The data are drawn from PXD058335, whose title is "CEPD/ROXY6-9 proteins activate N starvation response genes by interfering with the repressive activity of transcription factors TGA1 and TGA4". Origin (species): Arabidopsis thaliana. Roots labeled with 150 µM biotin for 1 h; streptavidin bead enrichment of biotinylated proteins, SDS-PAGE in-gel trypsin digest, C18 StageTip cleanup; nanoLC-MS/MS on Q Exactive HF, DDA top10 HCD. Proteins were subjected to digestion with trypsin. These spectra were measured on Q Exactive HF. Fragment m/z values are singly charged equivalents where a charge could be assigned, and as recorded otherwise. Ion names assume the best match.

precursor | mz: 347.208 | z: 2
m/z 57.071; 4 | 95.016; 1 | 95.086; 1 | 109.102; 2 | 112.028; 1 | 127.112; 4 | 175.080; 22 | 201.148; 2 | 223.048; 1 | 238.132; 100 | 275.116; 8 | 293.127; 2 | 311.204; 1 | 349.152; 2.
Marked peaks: -
Best hit: none found
Observed mass: 692.401 Da